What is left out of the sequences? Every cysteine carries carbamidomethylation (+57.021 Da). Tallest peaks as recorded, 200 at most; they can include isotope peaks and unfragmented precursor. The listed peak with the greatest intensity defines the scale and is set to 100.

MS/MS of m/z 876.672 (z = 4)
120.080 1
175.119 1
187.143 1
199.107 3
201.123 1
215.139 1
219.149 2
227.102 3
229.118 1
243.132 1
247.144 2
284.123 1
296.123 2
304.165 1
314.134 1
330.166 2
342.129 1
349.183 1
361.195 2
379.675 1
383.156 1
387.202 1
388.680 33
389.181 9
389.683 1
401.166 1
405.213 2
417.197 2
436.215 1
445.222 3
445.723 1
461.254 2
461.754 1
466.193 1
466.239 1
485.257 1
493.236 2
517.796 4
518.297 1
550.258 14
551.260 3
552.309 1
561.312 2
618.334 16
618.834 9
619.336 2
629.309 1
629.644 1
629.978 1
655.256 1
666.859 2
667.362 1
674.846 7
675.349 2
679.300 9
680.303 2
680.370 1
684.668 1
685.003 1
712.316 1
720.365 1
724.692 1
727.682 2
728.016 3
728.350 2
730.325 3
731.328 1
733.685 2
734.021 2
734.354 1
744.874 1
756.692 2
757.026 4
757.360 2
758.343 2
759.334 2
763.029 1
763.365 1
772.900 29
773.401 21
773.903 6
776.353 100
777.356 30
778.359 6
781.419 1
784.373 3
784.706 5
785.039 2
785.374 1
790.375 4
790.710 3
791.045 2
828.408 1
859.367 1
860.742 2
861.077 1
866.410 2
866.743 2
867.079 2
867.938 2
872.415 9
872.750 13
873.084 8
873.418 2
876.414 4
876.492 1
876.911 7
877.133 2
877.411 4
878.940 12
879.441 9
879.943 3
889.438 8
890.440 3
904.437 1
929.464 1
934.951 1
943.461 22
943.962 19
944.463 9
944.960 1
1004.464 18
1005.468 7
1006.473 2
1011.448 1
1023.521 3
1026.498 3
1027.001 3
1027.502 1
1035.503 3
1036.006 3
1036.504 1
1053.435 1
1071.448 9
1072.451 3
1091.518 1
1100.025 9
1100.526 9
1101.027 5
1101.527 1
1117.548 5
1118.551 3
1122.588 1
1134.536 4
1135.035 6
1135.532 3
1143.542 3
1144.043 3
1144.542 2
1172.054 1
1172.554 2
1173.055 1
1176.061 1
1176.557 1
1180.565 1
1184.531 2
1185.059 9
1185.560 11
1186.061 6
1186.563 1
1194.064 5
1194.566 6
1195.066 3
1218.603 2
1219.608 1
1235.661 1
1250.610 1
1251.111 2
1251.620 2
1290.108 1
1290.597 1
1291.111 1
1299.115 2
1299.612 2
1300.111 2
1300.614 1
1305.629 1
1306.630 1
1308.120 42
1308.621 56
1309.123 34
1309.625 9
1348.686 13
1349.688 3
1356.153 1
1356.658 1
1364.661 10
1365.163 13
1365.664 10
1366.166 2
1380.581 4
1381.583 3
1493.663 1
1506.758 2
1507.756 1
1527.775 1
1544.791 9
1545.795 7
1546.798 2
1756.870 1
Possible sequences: {"RRGDVHSLLSNPPDPDEPSESTLDIPEGGSSSR": 0.99}
Monoisotopic mass: 3502.6560 Da
Protein's organism: Homo sapiens
Neutral mass: 3502.659 Da
Order not fixed by the main ion series: R1-D4, V5-H6, S7-L8, P13-D14, P15-D16, P18-S19
Annotated peaks: y8 at 776.353 | b24 2+ 13C at 1308.621 | b24 2+ at 1308.120 | b24 2+ 13C2 at 1309.123 | y8 2+ at 388.680 | y8 13C at 777.356 | b14 2+ at 772.900 | b17 2+ at 943.461 | b14 2+ 13C at 773.401 | b17 2+ 13C at 943.962 | y10 at 1004.464 | b11 2+ at 618.334 | y6 at 550.258 | b24 3+ 13C at 872.750 | b25 2+ 13C at 1365.163 | b16 2+ at 878.940 | b22-H2O 2+ 13C at 1185.560 | b25 2+ 13C2 at 1365.664 | b25 2+ at 1364.661 | b20 2+ at 1100.025 | b11 2+ 13C at 618.834 | y8 2+ 13C at 389.181 | b24 2+ 13C3 at 1309.625 | b24 3+ at 872.415 | b22-H2O 2+ at 1185.059 | y7 at 679.300 | b16 2+ 13C at 879.441 | b17 2+ 13C2 at 944.463 | b14 at 1544.791 | b20 2+ 13C at 1100.526 | y9 at 889.438 | b24 3+ 13C2 at 873.084 | b14 13C at 1545.795 | y10 13C at 1005.468 | b14 2+ 13C2 at 773.903 | b22-H2O 2+ 13C2 at 1186.061 | b22 2+ 13C at 1194.566 | b21-H2O 2+ 13C at 1135.035 | y8 13C2 at 778.359 | b22 2+ at 1194.064 | y11 at 1117.548 | b20 2+ 13C2 at 1101.027 | b21-H2O 2+ at 1134.536 | b9 2+ at 517.796 | b19 2+ 13C at 1036.006 | b22 2+ 13C2 at 1195.066 | b16 2+ 13C2 at 879.943 | b21-H2O 2+ 13C2 at 1135.532 | internal-EP at 227.102 | y9 2+ at 445.222 | y9 13C at 890.440 | internal-EP-CO at 199.107 | b21 2+ 13C at 1144.043 | b19-H2O 2+ 13C at 1027.001 | y11 13C at 1118.551 | b21 2+ at 1143.542 | b19-H2O 2+ at 1026.498 | y6 13C at 551.260 | b19 2+ at 1035.503 | b25 2+ 13C3 at 1366.166 | b24-H2O 2+ 13C at 1299.612 | b23 2+ 13C2 at 1251.620 | y8-H2O at 758.343 | y5 at 493.236 | b23 2+ 13C at 1251.111 | y7 13C at 680.303 | b11 2+ 13C2 at 619.336 | y8-NH3 at 759.334 | b14 13C2 at 1546.798 | b24-H2O 2+ 13C2 at 1300.111 | internal-EPS-H2O at 296.123 | b6 2+ at 361.195 | internal-STLD at 417.197 | b20 3+ at 733.685 | b10 2+ at 561.312 | b8 2+ at 461.254 | b24 3+ 13C3 at 873.418 | internal-TLD at 330.166 | b20 3+ 13C at 734.021 | b21 2+ 13C2 at 1144.542 | b12 2+ at 666.859 | y10 13C2 at 1006.473 | y12 at 1218.603 | b24-H2O 2+ at 1299.115 | b23 2+ at 1250.610 | b22-H2O 2+ 13C3 at 1186.563 | b17 2+ 13C3 at 944.960 | b17 3+ at 629.309 | b4 2+ at 243.132 | b17-NH3 2+ at 934.951 | y13 at 1305.629 | b9 2+ 13C at 518.297 | b24-H2O 2+ 13C3 at 1300.614 | b11 at 1235.661 | y1 at 175.119 | internal-SL at 201.123 | y8 2+ 13C2 at 389.683 | b4 at 485.257 | b19 2+ 13C2 at 1036.504 | b19-H2O 2+ 13C2 at 1027.502 | b17 3+ 13C at 629.644 | b20 3+ 13C2 at 734.354 | y4 at 436.215 | internal-EPS at 314.134 | b20 2+ 13C3 at 1101.527 | internal-PDEPSE at 655.256 | b20-NH3 2+ at 1091.518 | y13 13C at 1306.630 | y8-H2O 2+ at 379.675 | internal-PEG at 284.123 | b14-NH3 at 1527.775 | internal-TL-CO at 187.143 | internal-LD at 229.118 | y12 13C at 1219.608 | y3 at 349.183 | b8 2+ 13C at 461.754 | y9 2+ 13C at 445.723 | b25-NH3 2+ at 1356.153 | internal-PSES at 401.166 | b12 2+ 13C at 667.362 | b17 3+ 13C2 at 629.978 | internal-PDE at 342.129 | internal-TL at 215.139 | b16 at 1756.870 | b25-NH3 2+ 13C at 1356.658 | b10-H2O 2+ at 552.309

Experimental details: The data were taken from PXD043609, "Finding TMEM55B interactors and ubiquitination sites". Species: Homo sapiens. The study asks how the lysosomal protein TMEM55B coordinates cellular responses to oxidative stress. GFP-tagged TMEM55B (wild type or the PPXY-motif mutant P66A) was immunoprecipitated from U2OS cells treated with or without sodium arsenite, and the interactors and ubiquitination sites of TMEM55B were identified by mass spectrometry. Adenovirus-expressed TMEM55B-WT-GFP or P66A-GFP in U2OS cells, ±300 µM NaAsO2 for 2 h; GFP-Trap immunoprecipitation, SDS-PAGE gel bands, TCEP/chloroacetamide, chymotrypsin digestion; nanoLC (Ultimate 3000) on Orbitrap Fusion Lumos; Mascot/Proteome Discoverer label-free AUC. Conditions of this sample: strain: U2OS; material: cells; genotype: overexpression of TMEM55B-GFP; extract: GFP immunoprecipitation, gel bands. MS2 spectra: HCD, acquired on Orbitrap Fusion Lumos.